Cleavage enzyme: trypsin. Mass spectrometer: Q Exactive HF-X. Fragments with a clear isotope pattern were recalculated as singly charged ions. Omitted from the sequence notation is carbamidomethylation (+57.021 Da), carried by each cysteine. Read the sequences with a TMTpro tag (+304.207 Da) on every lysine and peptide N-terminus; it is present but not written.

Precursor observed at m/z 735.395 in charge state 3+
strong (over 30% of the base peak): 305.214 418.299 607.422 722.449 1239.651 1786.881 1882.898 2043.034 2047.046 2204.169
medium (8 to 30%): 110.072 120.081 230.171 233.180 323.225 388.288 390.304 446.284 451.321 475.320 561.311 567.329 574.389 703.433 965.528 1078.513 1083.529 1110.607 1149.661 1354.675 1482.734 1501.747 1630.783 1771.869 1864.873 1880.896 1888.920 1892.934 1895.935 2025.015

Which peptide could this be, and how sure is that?
LGVEFDETTADDRK (prob. 0.99)

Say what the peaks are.
- 120.081: imm F
- 305.214: intact tag
- 390.304: a1
- 418.299: b1
- 451.321: y1
- 475.320: b2
- 574.389: b3
- 607.422: y2
- 703.433: b4
- 722.449: y3
- 965.528: b6
- 1110.607: y7
- 1239.651: y8
- 1354.675: y9
- 1482.734: b11
- 1501.747: y10
- 1630.783: y11
- 1786.881: y13
- 2204.169: p

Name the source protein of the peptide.
Fatty acid-binding protein, heart (FABP3, P05413), residues 67 to 80.

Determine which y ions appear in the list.
y1, y2, y3, y7, y8, y9, y10, y11 and y13.

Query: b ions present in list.
b1, b2, b3, b4, b6 and b11.